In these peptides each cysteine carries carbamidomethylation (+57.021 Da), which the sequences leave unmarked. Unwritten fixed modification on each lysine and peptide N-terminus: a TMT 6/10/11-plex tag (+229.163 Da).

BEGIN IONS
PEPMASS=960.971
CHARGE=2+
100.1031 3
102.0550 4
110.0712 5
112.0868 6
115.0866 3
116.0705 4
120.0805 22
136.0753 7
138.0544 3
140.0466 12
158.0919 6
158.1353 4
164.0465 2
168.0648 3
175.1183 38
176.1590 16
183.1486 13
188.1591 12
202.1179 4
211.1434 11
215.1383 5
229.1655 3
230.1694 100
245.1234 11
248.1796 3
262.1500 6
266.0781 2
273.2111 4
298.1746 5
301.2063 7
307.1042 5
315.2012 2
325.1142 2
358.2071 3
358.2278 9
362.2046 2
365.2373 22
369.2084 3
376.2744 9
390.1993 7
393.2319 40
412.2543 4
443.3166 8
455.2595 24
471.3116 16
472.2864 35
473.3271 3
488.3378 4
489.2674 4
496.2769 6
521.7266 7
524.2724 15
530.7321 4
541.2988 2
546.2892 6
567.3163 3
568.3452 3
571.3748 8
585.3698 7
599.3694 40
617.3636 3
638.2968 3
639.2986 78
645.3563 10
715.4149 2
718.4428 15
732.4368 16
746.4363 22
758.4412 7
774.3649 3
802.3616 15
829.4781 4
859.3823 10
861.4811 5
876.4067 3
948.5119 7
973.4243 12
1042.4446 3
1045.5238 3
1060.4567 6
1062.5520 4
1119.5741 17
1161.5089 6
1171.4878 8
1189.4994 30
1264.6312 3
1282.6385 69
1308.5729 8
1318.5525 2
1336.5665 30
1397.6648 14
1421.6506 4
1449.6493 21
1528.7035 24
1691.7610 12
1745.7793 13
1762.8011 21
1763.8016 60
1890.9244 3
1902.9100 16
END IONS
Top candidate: YMDYGNSEFLPLSR
ID confidence: firm
Modifications: only the fixed ones; Calculated mass: 1919.9290 Da; Explained intensity: 65%; Bonds covered: 12 of 13; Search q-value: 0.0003; Protein match: Tudor domain-containing protein (NEMVEDRAFT_v1g245679, A7SJJ0); Protein's organism: Nematostella vectensis; Observed mass: 1919.927 Da
Matched peaks:
m/z 102.0550: immonium E
m/z 112.0868: immonium R-17
m/z 120.0805: immonium F
m/z 136.0753: immonium Y
m/z 158.0919: y1-17
m/z 175.1183: y1
m/z 183.1486: internal-LP-28
m/z 211.1434: internal-LP
m/z 230.1694: tag ion
m/z 245.1234: y2-17
m/z 262.1500: y2
m/z 298.1746: internal-PLS
m/z 358.2071: y3-17
m/z 365.2373: a1
m/z 390.1993: internal-EFL
m/z 393.2319: b1
m/z 455.2595: y4-17
m/z 472.2864: y4
m/z 496.2769: a2
m/z 524.2724: b2
m/z 568.3452: y5-17
m/z 585.3698: y5
m/z 639.2986: b3
m/z 715.4149: y6-17
m/z 732.4368: y6
m/z 774.3649: a4
m/z 802.3616: b4
m/z 859.3823: b5
m/z 861.4811: y7
m/z 948.5119: y8
m/z 973.4243: b6
m/z 1042.4446: b7-18
m/z 1045.5238: y9-17
m/z 1060.4567: b7
m/z 1062.5520: y9
m/z 1119.5741: y10
m/z 1161.5089: a8
m/z 1171.4878: b8-18
m/z 1189.4994: b8
m/z 1264.6312: y11-18
m/z 1282.6385: y11
m/z 1308.5729: a9
m/z 1318.5525: b9-18
m/z 1336.5665: b9
m/z 1397.6648: y12
m/z 1421.6506: a10
m/z 1449.6493: b10
m/z 1528.7035: y13

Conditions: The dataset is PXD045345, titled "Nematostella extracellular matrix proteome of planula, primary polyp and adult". The analysed material came from Nematostella vectensis. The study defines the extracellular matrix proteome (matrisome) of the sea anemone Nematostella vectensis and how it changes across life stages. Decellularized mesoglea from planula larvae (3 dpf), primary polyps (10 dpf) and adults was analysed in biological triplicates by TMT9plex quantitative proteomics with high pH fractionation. Sample conditions: material: decellularized mesoglea (extracellular matrix). Proteolysis was carried out with trypsin. The mass spectrometer was Q Exactive.